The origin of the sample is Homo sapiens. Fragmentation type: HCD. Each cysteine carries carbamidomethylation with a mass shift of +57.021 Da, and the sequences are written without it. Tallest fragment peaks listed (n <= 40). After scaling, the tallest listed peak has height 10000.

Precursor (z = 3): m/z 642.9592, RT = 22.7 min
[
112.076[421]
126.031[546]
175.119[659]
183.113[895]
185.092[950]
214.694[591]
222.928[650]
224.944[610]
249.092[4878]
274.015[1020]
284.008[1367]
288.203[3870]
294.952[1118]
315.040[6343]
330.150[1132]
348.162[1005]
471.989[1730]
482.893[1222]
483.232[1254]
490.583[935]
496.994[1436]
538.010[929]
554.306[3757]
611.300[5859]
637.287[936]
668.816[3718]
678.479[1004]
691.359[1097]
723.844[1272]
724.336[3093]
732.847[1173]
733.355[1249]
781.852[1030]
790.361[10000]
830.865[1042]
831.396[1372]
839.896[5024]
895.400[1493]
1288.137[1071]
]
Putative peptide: M[Oxidation]TVDQDGSGTVEHHELR (0.99)
Chemical formula: C77H123N25O31S
Calculated mass: 1925.8538 Da
Precursor error: +1.0 ppm
Explained intensity: 67%
Bond coverage: 9 of 16
Protein match: Grancalcin (GCA, P28676)
Organism: Homo sapiens
Residues whose order the peaks leave open: M1-T2, G7-E12, H14-E15
Fragment annotation: {"y1": 175.119, "b2-CH4SO": 185.092, "b2": 249.092, "y2": 288.203, "b3-H2O": 330.150, "b3": 348.162, "y4": 554.306, "y11^2+": 611.300, "precursor-NH3^3+": 637.287, "y12^2+": 668.816, "y5": 691.359, "y13-H2O^2+": 723.844, "y13-NH3^2+": 724.336, "y13^2+": 732.847, "y13^2+ isotope": 733.355, "y14-NH3^2+": 781.852, "y14^2+": 790.361, "y15-NH3^2+": 831.396, "y15^2+": 839.896}